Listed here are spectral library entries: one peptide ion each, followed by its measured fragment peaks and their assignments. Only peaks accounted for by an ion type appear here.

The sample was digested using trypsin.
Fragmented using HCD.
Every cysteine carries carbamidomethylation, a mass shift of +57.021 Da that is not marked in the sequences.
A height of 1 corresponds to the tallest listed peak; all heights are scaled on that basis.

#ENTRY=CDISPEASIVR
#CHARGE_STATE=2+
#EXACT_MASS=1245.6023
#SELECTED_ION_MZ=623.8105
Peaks
133.043; I=0.22 (a1+)
175.120; I=0.33 (y1+)
276.066; I=0.79 (b2+)
389.149; I=0.29 (b3+)
771.439; I=1.00 (y7+)
858.472; I=0.78 (y8+)
971.553; I=0.27 (y9+)
END
Reliability: 99%

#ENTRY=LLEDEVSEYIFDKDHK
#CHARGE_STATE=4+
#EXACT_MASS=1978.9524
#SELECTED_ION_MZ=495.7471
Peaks
189.087; I=0.66 (SE-CO internal)
199.181; I=0.78 (a2+)
215.139; I=0.26 (LE-CO internal)
217.082; I=0.62 (SE internal)
227.176; I=0.49 (b2+)
243.135; I=0.33 (LE internal)
245.076; I=0.23 (ED internal)
265.118; I=0.24 (EY-CO internal)
266.161; I=0.28 (y2-H2O+)
284.173; I=0.81 (y2+)
293.115; I=0.22 (EY internal)
356.111; I=0.20 (EDE-H2O internal)
374.123; I=0.23 (EDE internal)
380.146; I=0.39 (SEY internal)
451.746; I=0.26 (y7++)
471.245; I=0.30 (b4+)
524.264; I=0.23 (y8-H2O++)
533.280; I=0.29 (y8++)
588.790; I=0.23 (y9-H2O++)
600.287; I=0.34 (b5+)
641.311; I=0.61 (y10++)
771.388; I=0.27 (y6-H2O+)
789.391; I=1.00 (y6+)
902.481; I=0.48 (y7+)
END
Reliability: 99%

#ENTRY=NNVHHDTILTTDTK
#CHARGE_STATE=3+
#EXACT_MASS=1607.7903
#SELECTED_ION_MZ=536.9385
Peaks
229.094; I=0.24 (b2+)
248.161; I=1.00 (y2+)
363.186; I=0.20 (y3+)
401.171; I=0.30 (b7-NH3++)
409.684; I=0.39 (b7++)
464.236; I=0.27 (y4+)
465.229; I=0.15 (b4+)
466.220; I=0.23 (b8++)
565.284; I=0.71 (y5+)
641.331; I=0.16 (y11++)
678.366; I=0.64 (y6+)
800.346; I=0.24 (b7-H2O+)
818.356; I=0.22 (b7+)
931.440; I=0.28 (b8+)
END
Reliability: 99%

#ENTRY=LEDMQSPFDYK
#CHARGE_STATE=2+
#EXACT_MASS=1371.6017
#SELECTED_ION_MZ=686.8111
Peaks
147.114; I=0.26 (y1+)
215.140; I=1.00 (a2+)
243.135; I=0.21 (b2+)
310.174; I=0.10 (y2+)
358.162; I=0.27 (b3+)
669.325; I=0.24 (y5+)
756.357; I=0.17 (y6+)
867.391; I=0.13 (y7-NH3+)
1046.421; I=0.15 (b9-NH3+)
1130.489; I=0.26 (y9+)
1259.521; I=0.16 (y10+)
END
Reliability: 99%

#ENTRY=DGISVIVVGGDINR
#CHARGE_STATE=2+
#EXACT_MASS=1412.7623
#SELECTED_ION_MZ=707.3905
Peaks
159.113; I=0.06 (SV-CO internal)
175.119; I=0.14 (y1+)
185.165; I=0.12 (VI-CO internal)
187.108; I=0.07 (SV internal)
201.123; I=0.10 (IS internal)
213.160; I=0.06 (VI internal)
228.135; I=0.06 (IN internal)
258.145; I=0.09 (a3+)
272.133; I=0.05 (y2-NH3+)
286.140; I=0.20 (b3+)
300.193; I=0.11 (ISV internal)
355.162; I=0.45 (b4-H2O+)
373.173; I=0.13 (b4+)
402.246; I=0.23 (y3+)
454.232; I=0.34 (b5-H2O+)
472.240; I=0.13 (b5+)
567.313; I=0.06 (b6-H2O+)
574.299; I=0.15 (y5+)
585.324; I=0.09 (b6+)
631.318; I=0.70 (y6+)
730.387; I=0.71 (y7+)
829.463; I=0.85 (y8+)
942.541; I=1.00 (y9+)
1041.607; I=0.20 (y10+)
1128.638; I=0.36 (y11+)
END
Reliability: 99%

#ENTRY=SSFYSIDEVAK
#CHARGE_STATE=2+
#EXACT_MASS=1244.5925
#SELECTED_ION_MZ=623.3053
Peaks
130.087; I=0.05 (y1-NH3+)
136.076; I=1.00 (immonium Y)
147.077; I=0.08 (a2+)
147.113; I=0.10 (y1+)
175.071; I=0.07 (b2+)
201.123; I=0.04 (y2-NH3+)
218.150; I=0.06 (y2+)
245.076; I=0.05 (DE internal)
304.130; I=0.18 (b3-H2O+)
317.219; I=0.05 (y3+)
322.139; I=0.04 (b3+)
445.192; I=0.05 (SIDE internal)
446.264; I=0.04 (y4+)
561.291; I=0.08 (y5+)
674.372; I=0.07 (y6+)
761.406; I=0.35 (y7+)
924.468; I=0.28 (y8+)
1071.543; I=0.06 (y9+)
END
Reliability: 99%